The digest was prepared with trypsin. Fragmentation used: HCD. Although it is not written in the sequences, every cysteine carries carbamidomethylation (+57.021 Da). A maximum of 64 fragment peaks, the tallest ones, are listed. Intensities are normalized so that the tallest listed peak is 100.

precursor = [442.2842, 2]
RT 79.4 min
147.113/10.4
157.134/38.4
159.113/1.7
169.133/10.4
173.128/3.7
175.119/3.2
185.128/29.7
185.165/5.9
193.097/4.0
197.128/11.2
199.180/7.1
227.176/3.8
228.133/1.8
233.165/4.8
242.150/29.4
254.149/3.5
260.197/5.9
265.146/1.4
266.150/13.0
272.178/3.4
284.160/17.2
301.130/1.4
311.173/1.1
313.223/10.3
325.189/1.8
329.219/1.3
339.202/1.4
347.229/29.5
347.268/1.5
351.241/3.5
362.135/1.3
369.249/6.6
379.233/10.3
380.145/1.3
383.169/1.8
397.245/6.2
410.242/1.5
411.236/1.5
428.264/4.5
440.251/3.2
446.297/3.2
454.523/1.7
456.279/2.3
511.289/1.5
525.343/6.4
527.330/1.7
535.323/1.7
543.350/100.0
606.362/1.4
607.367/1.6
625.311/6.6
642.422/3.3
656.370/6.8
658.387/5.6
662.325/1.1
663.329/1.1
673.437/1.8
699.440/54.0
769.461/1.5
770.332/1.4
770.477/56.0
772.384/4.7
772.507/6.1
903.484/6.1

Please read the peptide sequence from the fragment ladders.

With a charge of 2+, the precursor at m/z 442.2842 amounts to 882.554 Da as a neutral molecule.

y series read C-terminus first; origin at water plus a proton (19.018):
y1 147.113: +128.095 = K
y2 260.197: +113.084 = L/I
y3 347.229: +87.032 = S
y4 446.297: +99.068 = V
y5 543.350: +97.053 = P
y6 642.422: +99.072 = V
y7 699.440: +57.018 = G
y8 770.477: +71.037 = A
From the last y ion to the whole peptide (MH+): 113.08 = L/I

b series, N-terminal end first, starting from the mass of a proton (1.007):
b2 185.128: +184.121 = a gap that could be A + L/I
b3 242.150: +57.022 = G

Match: IAGVPVSIK, calculated mass 882.554 Da. The masses do not tell L from I, so that choice is not read from the ladders.

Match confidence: 99%
Matched peaks: 147.113 y1+ | 260.197 y2+ | 347.229 y3+ | 446.297 y4+ | 543.350 y5+ | 272.178 y5++ | 642.422 y6+ | 699.440 y7+ | 770.477 y8+ | 185.128 b2+ | 242.150 b3+ | 329.219 y3-H2O+ | 525.343 y5-H2O+ | 606.362 b7-H2O+ | 157.134 a2+ | 169.133 internal VP-CO | 197.128 internal VP | 228.133 internal AGV | 254.149 internal GVP | 266.150 internal PVS-H2O | 284.160 internal PVS | 325.189 internal AGVP | 397.245 internal PVSI